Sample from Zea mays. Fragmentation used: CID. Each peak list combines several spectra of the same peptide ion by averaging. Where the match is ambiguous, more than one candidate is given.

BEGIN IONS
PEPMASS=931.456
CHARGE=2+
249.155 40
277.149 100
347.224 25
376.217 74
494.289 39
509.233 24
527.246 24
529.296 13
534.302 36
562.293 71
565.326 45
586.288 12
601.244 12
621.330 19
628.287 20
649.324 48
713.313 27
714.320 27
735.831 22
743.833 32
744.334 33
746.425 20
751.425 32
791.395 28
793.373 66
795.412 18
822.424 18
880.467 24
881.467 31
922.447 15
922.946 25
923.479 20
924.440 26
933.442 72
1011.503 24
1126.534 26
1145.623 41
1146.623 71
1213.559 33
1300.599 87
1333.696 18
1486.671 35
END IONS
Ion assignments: 347.22 y(3), 494.29 y(4), 565.33 y(5), 751.43 y(7), 880.47 y(8), 1011.50 y(9), 1126.53 y(10), 1213.56 y(11), 1300.60 y(12), 1486.67 y(13), 743.83 y(13)++, 793.37 y(14)++, 277.15 b(2), 376.22 b(3), 562.29 b(4), 649.32 b(5), 249.16 a(2), 534.30 a(4), 621.33 a(5), 922.45 precursor-H2O++, 744.33 y(13)++ 13C, 922.95 precursor-H2O++ 13C
Sequence: YIVWSSDMESVAFLSK
Conf.: 99%
PTMs: none | Matched intensity: 63% | Backbone bonds with an ion: 11 of 15 | Order not shown by the fragments: Y1-I2, S10-V11, L14-K16